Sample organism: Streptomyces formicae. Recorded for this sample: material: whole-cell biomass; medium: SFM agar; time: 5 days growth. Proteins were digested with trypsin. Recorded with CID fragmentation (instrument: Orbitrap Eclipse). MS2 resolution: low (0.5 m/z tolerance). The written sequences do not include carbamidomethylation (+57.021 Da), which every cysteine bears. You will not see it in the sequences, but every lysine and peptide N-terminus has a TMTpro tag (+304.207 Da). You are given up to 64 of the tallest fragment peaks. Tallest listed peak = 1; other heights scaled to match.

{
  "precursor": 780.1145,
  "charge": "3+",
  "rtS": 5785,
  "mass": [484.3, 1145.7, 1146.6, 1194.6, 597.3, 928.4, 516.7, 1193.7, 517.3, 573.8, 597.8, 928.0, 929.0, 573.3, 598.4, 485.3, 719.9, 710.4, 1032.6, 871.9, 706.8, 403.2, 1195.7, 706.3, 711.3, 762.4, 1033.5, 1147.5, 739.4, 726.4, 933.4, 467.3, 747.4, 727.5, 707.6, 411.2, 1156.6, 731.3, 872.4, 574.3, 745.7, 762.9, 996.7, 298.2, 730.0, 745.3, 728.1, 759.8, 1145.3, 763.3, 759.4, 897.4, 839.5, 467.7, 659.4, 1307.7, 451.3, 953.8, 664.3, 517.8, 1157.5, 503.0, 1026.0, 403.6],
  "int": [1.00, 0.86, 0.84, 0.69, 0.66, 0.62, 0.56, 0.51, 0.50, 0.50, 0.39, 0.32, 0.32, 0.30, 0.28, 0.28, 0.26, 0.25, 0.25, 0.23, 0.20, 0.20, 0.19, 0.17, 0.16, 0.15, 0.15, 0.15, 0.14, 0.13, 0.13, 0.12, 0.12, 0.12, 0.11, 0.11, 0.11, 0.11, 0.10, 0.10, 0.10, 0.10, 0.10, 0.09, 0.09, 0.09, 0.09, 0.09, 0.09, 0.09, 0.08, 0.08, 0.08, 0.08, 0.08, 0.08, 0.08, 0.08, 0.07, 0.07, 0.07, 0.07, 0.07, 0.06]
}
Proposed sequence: TGDQVQVIPAELGELPVLR (probable)
Elemental formula: C98[13C]7H177N25[15N]2O32; Bond coverage: 7 of 18; Measured neutral mass: 2337.322 Da; Order not fixed by the main ion series: T1-Q4, V5-Q6, P9-G13, E14-L15, P16-V17, L18-R19
Marked peaks: 467.3 y4-NH3 or b6²⁺ | 484.3 y4 | 485.3 y4+i | 597.8 y11²⁺ | 706.3 b4 | 726.4 y6 | 928.4 b15²⁺ | 933.4 b6 | 1026.0 b17²⁺ | 1032.6 b7 | 1033.5 b7+i | 1145.7 b8 | 1193.7 y11